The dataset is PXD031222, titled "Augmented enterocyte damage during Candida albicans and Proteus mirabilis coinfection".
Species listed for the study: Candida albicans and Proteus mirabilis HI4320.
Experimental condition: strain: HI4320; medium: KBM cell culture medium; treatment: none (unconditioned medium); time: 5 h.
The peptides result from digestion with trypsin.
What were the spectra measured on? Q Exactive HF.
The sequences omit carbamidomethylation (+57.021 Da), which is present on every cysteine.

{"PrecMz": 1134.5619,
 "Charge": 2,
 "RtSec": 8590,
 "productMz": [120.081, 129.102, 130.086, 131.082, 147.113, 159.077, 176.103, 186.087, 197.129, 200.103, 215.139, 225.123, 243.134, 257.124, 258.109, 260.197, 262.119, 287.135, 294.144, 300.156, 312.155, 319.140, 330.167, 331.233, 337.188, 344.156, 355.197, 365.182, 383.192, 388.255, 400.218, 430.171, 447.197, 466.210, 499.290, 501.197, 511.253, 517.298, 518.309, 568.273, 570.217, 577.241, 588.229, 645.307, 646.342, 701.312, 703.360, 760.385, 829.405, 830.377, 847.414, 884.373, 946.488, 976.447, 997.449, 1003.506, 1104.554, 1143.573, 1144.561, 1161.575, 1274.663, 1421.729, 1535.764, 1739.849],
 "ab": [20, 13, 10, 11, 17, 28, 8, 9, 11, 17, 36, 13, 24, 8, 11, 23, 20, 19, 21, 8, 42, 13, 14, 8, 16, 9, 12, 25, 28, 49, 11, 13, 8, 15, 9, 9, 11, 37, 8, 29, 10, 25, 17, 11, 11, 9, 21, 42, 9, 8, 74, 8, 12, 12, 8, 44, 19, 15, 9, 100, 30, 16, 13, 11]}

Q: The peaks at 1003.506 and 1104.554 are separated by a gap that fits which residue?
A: That is a gap of 101.048, so it matches threonine (T) (residue mass 101.048).

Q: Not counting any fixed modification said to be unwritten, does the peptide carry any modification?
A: No, nothing to report.

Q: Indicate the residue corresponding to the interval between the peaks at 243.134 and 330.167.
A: A gap of 87.033 fits serine (S), residue mass 87.032.

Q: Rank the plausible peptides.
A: ELSAQGFNFIGTGVSGGEEGALK (prob. 0.99)

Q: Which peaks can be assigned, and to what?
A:
1161.575 → y13
847.414 → y9
388.255 → y4
1003.506 → y11
760.385 → y8
312.155 → b3-H2O
517.298 → y5
215.139 → a2
1274.663 → y14
568.273 → b6-H2O
159.077 → int SA
383.192 → b4-H2O
243.134 → b2
260.197 → y2
703.360 → y7
120.081 → immonium F
262.119 → int FN
287.135 → int SAQ
1104.554 → y12
200.103 → int AQ
147.113 → y1
466.210 → int GFNF
1143.573 → y13-H2O
330.167 → b3
1535.764 → y16
225.123 → b2-H2O
129.102 → y1-H2O
319.140 → int GFN
946.488 → y10
976.447 → b9-H2O
511.253 → b5-H2O
131.082 → int SA-CO
258.109 → int EGA
646.342 → y6
1739.849 → y18
400.218 → int LSAQ
130.086 → y1-NH3
829.405 → y9-H2O
186.087 → int QG
1144.561 → y13-NH3
499.290 → y5-H2O
344.156 → int SAQG
447.197 → int QGFN
331.233 → y3
257.124 → int AQG
830.377 → b8-NH3

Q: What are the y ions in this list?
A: y1, y2, y3, y4, y5, y6, y7, y8, y9, y10, y11, y12, y13, y14, y16 and y18.

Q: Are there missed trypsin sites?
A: There are none.